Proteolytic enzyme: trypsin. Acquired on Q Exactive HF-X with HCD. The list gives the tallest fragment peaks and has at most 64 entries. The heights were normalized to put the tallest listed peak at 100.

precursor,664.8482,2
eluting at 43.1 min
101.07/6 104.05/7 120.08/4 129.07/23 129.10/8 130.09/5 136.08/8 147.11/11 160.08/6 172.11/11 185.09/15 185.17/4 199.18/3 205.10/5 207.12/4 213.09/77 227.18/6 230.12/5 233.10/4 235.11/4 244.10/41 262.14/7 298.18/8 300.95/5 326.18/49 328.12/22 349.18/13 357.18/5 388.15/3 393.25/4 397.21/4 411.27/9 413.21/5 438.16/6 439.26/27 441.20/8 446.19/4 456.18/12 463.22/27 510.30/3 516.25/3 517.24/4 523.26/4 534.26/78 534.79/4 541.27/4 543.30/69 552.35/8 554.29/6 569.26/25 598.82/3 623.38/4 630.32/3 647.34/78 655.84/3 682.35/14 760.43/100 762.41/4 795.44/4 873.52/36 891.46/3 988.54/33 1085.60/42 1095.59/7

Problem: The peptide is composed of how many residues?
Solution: The peptide is 13 residues long.

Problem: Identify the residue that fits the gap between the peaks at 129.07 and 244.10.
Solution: The separation is 115.03, consistent with aspartate (D) at residue mass 115.03.

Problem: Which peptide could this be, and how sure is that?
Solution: AGDPDILIANSDK (0.99)

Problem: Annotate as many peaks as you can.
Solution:
a2 101.07
b2 129.07
y1-H2O 129.10
y1-NH3 130.09
y1 147.11
internal DP-CO 185.09
internal IL-CO 199.18
internal DP 213.09
internal IL 227.18
b3 244.10
y2 262.14
internal PDI 326.18
internal DPD 328.12
y3 349.18
internal ANSD 388.15
b5-H2O 438.16
internal PDIL 439.26
internal DPDI 441.20
y4-NH3 446.19
b5 456.18
y4 463.22
y5-H2O 516.25
y5-NH3 517.24
y5 534.26
y10-NH3++ 534.79
a6 541.27
y10++ 543.30
internal PDILI 552.35
b6 569.26
internal PDILIA 623.38
y6-NH3 630.32
y6 647.34
parent-H2O++ 655.84
b7 682.35
y7 760.43
b8 795.44
y8 873.52
y9 988.54
y10 1085.60

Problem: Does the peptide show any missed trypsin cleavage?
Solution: No site was missed.